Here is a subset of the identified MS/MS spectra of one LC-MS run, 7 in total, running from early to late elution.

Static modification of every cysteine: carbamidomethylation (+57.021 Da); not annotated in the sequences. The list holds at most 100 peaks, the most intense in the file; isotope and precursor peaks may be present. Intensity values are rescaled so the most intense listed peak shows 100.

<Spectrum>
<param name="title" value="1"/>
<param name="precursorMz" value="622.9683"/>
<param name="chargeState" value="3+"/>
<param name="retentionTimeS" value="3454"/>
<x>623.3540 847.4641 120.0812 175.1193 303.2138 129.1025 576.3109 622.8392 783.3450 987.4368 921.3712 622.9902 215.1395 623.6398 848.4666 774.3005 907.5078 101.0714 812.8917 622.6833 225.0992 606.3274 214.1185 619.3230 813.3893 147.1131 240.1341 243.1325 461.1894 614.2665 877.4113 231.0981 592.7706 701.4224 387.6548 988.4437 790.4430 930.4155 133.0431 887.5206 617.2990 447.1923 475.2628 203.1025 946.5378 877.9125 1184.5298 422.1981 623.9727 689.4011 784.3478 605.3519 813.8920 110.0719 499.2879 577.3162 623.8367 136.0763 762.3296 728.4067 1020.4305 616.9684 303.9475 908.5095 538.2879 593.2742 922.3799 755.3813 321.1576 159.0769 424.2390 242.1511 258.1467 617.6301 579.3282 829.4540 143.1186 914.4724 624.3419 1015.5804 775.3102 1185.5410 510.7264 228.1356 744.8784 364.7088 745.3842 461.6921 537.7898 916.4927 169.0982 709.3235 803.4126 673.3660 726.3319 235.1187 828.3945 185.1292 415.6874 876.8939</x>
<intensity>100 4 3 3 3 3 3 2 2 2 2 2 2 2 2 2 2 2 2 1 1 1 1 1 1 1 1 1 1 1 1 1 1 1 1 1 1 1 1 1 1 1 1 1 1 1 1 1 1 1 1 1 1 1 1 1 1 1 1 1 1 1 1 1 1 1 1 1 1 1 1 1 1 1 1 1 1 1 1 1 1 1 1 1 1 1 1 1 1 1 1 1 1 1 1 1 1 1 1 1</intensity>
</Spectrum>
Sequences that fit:
- ERCPACFVGTITGDKR - 99%
Calculated monoisotopic mass: 1865.8876 Da
Error: -2.4 ppm
Bonds covered: 10 of 15
From protein: Phosphoribosylformylglycinamidine synthase (Pfas, Q5SUR0)
Fragment annotation: 175.1193 (y1); 303.2138 (y2); 475.2628 (y4); 576.3109 (y5); 689.4011 (y6); 790.4430 (y7); 847.4641 (y8); 424.2390 (y8(2+)); 946.5378 (y9); 614.2665 (b5); 774.3005 (b6); 387.6548 (b6(2+)); 921.3712 (b7); 461.1894 (b7(2+)); 1020.4305 (b8); 510.7264 (b8(2+)); 829.4540 (y8-H2O); 616.9684 (prec-H2O(3+)); 120.0812 (immonium F); 133.0431 (immonium C(cam)); 461.6921 (b7(2+) 13C); 577.3162 (y5 13C); 617.2990 (prec-H2O(3+) 13C); 617.6301 (prec-H2O(3+) 13C2); 775.3102 (b6 13C); 848.4666 (y8 13C); 922.3799 (b7 13C)
Another precursor seems to contribute: ASVGFGGSCFQK, charge 2, m/z 622.79; its peaks: 147.1131 (y1); 159.0769 (b2); 258.1467 (b3); 783.3450 (y7); 930.4155 (y8); 987.4368 (y9)

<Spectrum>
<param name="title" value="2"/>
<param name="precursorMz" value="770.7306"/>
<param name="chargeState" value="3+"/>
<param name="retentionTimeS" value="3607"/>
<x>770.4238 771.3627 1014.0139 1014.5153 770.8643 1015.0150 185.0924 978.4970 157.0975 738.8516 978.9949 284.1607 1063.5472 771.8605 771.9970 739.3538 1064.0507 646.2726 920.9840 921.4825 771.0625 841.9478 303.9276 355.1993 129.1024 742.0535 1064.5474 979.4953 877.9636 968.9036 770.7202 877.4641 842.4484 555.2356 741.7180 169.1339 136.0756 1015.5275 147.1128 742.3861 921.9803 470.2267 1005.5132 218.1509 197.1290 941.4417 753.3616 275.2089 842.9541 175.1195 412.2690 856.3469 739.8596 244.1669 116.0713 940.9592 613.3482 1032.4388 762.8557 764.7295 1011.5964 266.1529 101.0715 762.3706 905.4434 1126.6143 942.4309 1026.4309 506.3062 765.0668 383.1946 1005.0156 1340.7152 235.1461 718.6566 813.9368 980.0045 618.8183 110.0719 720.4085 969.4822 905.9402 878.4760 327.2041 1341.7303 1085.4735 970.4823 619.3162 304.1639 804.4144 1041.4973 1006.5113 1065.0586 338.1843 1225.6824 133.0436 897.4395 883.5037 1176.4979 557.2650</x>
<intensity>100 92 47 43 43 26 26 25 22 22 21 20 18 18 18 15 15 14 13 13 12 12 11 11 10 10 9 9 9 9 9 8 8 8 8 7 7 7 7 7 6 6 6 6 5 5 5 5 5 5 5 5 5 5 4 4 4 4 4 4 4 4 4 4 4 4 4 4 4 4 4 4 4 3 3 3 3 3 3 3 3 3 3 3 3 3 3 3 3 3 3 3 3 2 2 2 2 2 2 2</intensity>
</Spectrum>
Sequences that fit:
- SPVADSAGWVDVDKETLQHKK - 99%
Calculated monoisotopic mass: 2309.1652 Da
Error: +2.1 ppm
Bonds covered: 17 of 20
From protein: Sulfide:quinone oxidoreductase, mitochondrial (Sqor, Q9R112)
Fragment annotation: 147.1128 (y1); 275.2089 (y2); 412.2690 (y3); 327.2041 (y5(2+)); 883.5037 (y7); 1011.5964 (y8); 506.3062 (y8(2+)); 1126.6143 (y9); 1225.6824 (y10); 613.3482 (y10(2+)); 1340.7152 (y11); 720.4085 (y12(2+)); 841.9478 (y14(2+)); 877.4641 (y15(2+)); 920.9840 (y16(2+)); 978.4970 (y17(2+)); 1014.0139 (y18(2+)); 1063.5472 (y19(2+)); 741.7180 (y20(3+)); 185.0924 (b2); 284.1607 (b3); 355.1993 (b4); 470.2267 (b5); 557.2650 (b6); 1085.4735 (b11); 129.1024 (y1-H2O); 969.4822 (y17-H2O(2+)); 1005.0156 (y18-H2O(2+)); 1005.5132 (y18-NH3(2+)); 266.1529 (b3-H2O); 940.9592 (b18-H2O(2+)); 941.4417 (b18-NH3(2+)); 157.0975 (a2); 764.7295 (prec-H2O(3+)); 169.1339 (internal PV-CO); 197.1290 (internal PV); 383.1946 (internal PVAD); 101.0715 (immonium Q); 110.0719 (immonium H); 742.0535 (y20(3+) 13C); 742.3861 (y20(3+) 13C2); 765.0668 (prec-H2O(3+) 13C); 842.4484 (y14(2+) 13C); 842.9541 (y14(2+) 13C2); 877.9636 (y15(2+) 13C); 921.4825 (y16(2+) 13C); 921.9803 (y16(2+) 13C2); 978.9949 (y17(2+) 13C); 979.4953 (y17(2+) 13C2); 980.0045 (y17(2+) 13C3); 1014.5153 (y18(2+) 13C); 1015.0150 (y18(2+) 13C2); 1064.0507 (y19(2+) 13C); 1064.5474 (y19(2+) 13C2)

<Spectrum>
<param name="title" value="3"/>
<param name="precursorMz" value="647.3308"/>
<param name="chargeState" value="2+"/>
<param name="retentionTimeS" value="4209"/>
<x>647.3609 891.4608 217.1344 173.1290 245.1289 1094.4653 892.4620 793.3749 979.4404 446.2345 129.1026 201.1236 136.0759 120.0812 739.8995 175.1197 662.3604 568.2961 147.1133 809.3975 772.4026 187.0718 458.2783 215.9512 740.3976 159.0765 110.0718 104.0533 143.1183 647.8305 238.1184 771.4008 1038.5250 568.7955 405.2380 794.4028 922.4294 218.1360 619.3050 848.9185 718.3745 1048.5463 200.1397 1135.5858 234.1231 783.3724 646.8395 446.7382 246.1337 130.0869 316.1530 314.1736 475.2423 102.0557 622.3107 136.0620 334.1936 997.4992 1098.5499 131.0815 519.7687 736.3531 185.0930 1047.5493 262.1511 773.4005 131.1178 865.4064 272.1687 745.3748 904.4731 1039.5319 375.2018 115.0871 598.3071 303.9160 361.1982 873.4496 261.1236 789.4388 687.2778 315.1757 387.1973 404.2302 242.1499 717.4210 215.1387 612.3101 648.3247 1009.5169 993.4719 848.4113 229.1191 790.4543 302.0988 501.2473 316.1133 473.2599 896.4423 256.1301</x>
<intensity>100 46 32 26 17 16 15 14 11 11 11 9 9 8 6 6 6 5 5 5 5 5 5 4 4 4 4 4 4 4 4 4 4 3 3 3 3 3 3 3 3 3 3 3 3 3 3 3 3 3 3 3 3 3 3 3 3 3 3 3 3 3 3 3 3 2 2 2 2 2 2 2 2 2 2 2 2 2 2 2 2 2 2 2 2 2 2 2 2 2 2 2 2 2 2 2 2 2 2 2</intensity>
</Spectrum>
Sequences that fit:
- ASPFPSNTTLMK - 90%
Calculated monoisotopic mass: 1292.6435 Da
Error: +2.8 ppm
Bonds covered: 5 of 11
From protein: Telomerase protein component 1 (Tep1, P97499)
Fragment annotation: 147.1133 (y1); 794.4028 (y7); 891.4608 (y8); 446.2345 (y8(2+)); 1038.5250 (y9); 519.7687 (y9(2+)); 1135.5858 (y10); 568.2961 (y10(2+)); 159.0765 (b2); 256.1301 (b3); 129.1026 (y1-H2O); 130.0869 (y1-NH3); 261.1236 (y2-NH3); 873.4496 (y8-H2O); 238.1184 (b3-H2O); 131.0815 (a2); 104.0533 (immonium M); 120.0812 (immonium F); 446.7382 (y8(2+) 13C); 568.7955 (y10(2+) 13C); 892.4620 (y8 13C); 1039.5319 (y9 13C)

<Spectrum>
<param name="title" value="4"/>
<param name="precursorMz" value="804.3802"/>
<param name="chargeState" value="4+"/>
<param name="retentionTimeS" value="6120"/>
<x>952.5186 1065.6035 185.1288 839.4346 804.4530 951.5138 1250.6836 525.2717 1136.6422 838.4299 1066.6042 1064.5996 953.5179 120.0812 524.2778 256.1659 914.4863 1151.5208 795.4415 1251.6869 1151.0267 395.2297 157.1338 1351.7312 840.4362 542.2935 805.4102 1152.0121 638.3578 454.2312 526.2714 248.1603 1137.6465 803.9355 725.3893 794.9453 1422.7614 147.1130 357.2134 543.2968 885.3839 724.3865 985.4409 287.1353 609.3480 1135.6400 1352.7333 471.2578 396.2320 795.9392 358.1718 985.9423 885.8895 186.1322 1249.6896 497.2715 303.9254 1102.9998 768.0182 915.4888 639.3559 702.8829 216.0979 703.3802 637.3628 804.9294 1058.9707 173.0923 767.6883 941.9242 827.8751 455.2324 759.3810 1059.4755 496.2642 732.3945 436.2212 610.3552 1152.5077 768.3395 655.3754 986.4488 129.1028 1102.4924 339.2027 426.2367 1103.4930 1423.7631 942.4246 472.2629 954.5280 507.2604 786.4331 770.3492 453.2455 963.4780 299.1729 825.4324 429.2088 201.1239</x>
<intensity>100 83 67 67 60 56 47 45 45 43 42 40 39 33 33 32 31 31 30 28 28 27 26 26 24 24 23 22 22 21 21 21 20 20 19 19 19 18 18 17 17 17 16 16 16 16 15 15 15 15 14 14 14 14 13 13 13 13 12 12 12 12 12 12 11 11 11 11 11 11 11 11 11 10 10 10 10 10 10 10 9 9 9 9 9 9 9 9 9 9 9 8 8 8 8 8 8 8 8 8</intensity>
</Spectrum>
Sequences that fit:
- RNPQLFSAPSFSLDDMDMDMVTTGNLRR - 99%
Calculated monoisotopic mass: 3213.5005 Da
Error: -2.7 ppm
Bonds covered: 10 of 27
From protein: Rho guanine nucleotide exchange factor 16 (Arhgef16, Q3U5C8)
Fragment annotation: 770.3492 (y13(2+)); 827.8751 (y14(2+)); 885.3839 (y15(2+)); 941.9242 (y16(2+)); 985.4409 (y17(2+)); 1058.9707 (y18(2+)); 1102.4924 (y19(2+)); 1151.0267 (y20(2+)); 767.6883 (y20(3+)); 496.2642 (b4); 609.3480 (b5); 914.4863 (b8); 825.4324 (b7-H2O); 497.2715 (b9-H2O(2+)); 120.0812 (immonium F); 610.3552 (b5 13C); 768.0182 (y20(3+) 13C); 885.8895 (y15(2+) 13C); 915.4888 (b8 13C); 942.4246 (y16(2+) 13C); 985.9423 (y17(2+) 13C); 986.4488 (y17(2+) 13C2); 1059.4755 (y18(2+) 13C); 1102.9998 (y19(2+) 13C); 1103.4930 (y19(2+) 13C2); 1151.5208 (y20(2+) 13C)

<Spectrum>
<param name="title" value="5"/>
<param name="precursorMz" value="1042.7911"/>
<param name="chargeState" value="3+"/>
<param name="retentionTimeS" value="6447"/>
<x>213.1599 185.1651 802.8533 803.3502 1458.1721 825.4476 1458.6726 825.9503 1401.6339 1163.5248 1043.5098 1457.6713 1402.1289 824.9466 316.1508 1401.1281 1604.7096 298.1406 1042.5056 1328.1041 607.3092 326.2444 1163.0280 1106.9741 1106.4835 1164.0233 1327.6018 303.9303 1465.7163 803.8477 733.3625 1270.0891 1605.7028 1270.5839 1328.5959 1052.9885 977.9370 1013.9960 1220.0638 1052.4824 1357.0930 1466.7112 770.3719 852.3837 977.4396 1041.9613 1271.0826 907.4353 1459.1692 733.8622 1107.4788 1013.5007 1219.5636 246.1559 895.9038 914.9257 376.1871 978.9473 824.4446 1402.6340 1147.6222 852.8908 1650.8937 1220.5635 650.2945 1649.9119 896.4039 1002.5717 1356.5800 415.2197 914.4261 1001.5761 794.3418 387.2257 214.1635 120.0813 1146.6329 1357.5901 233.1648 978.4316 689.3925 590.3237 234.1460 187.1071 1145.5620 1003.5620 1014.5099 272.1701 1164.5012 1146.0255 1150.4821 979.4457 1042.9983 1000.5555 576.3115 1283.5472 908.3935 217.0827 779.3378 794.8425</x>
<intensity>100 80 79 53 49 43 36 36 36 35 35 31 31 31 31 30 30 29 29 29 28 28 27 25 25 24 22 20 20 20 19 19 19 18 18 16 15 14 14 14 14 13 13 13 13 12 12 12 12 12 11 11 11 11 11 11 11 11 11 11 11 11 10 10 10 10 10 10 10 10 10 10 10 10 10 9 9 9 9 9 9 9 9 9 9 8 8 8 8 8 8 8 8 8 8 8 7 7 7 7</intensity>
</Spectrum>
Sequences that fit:
- VSEVFDCWFESGSMPYAQVHYPFESK - 99%
Calculated monoisotopic mass: 3125.3575 Da
Error: -1.9 ppm
Bonds covered: 10 of 25
From protein: Isoleucine--tRNA ligase, cytoplasmic (Iars1, Q8BU30)
Fragment annotation: 234.1460 (y2); 607.3092 (y5); 770.3719 (y6); 907.4353 (y7); 1465.7163 (y12); 733.3625 (y12(2+)); 914.4261 (y16(2+)); 1052.4824 (y18(2+)); 1356.5800 (y22(2+)); 187.1071 (b2); 316.1508 (b3); 415.2197 (b4); 298.1406 (b3-H2O); 387.2257 (a4); 376.1871 (internal EVF); 120.0813 (immonium F); 733.8622 (y12(2+) 13C); 914.9257 (y16(2+) 13C); 1052.9885 (y18(2+) 13C); 1357.0930 (y22(2+) 13C); 1357.5901 (y22(2+) 13C2); 1466.7112 (y12 13C)

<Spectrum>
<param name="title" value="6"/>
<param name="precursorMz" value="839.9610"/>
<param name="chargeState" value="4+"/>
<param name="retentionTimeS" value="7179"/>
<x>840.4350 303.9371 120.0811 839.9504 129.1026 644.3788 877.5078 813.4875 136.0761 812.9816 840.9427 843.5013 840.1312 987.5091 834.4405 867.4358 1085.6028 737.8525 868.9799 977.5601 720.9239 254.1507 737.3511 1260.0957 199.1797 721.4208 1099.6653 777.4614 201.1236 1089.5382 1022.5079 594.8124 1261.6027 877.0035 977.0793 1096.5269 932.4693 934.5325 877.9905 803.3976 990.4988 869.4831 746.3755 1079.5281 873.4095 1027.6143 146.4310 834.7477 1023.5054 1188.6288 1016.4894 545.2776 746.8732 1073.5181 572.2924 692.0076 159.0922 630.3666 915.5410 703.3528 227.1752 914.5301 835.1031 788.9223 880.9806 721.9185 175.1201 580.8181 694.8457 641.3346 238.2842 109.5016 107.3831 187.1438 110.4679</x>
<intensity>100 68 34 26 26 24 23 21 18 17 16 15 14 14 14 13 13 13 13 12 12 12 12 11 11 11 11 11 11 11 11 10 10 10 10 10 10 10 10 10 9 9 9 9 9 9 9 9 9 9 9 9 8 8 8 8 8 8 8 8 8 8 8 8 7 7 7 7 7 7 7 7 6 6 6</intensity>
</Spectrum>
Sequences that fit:
- GSKFFNHLSAVSESIQALGWVALAAKPGPFVK - 90%
Calculated monoisotopic mass: 3355.8081 Da
Error: +2.0 ppm
Bonds covered: 13 of 31
From protein: Adenylyl cyclase-associated protein 1 (Cap1, P40124)
Fragment annotation: 644.3788 (y6); 843.5013 (y8); 914.5301 (y9); 1027.6143 (y10); 720.9239 (y14(2+)); 777.4614 (y15(2+)); 812.9816 (y16(2+)); 877.0035 (y17(2+)); 977.0793 (y19(2+)); 1089.5382 (b10); 545.2776 (b10(2+)); 1188.6288 (b11); 594.8124 (b11(2+)); 746.3755 (b14(2+)); 987.5091 (b19(2+)); 129.1026 (y1-H2O); 737.3511 (b14-H2O(2+)); 737.8525 (b14-NH3(2+)); 120.0811 (immonium F); 159.0922 (immonium W); 721.4208 (y14(2+) 13C); 721.9185 (y14(2+) 13C2); 746.8732 (b14(2+) 13C); 813.4875 (y16(2+) 13C); 915.5410 (y9 13C)

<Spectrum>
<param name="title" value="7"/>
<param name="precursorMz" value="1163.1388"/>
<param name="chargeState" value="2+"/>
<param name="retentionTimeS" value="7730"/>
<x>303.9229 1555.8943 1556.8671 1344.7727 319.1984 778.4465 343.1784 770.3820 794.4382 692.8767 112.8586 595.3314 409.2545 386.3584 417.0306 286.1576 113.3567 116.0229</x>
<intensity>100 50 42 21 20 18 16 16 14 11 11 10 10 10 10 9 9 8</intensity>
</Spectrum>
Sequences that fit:
- VWGIGQEPNPVQLLQAYIATK - 90%
Calculated monoisotopic mass: 2324.2529 Da
Error: +4.4 ppm
Bonds covered: 6 of 20
From protein: Tripartite motif-containing protein 14 (Trim14, Q8BVW3)
Fragment annotation: 319.1984 (y3); 794.4382 (y7); 1344.7727 (y12); 1555.8943 (y14); 778.4465 (y14(2+)); 286.1576 (b2); 343.1784 (b3); 770.3820 (b7)

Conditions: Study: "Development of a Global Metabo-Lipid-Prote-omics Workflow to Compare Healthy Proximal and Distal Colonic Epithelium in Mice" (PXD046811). Organism(s): Mus musculus. For digestion, trypsin was used. Recorded with HCD fragmentation (instrument: Q Exactive HF-X).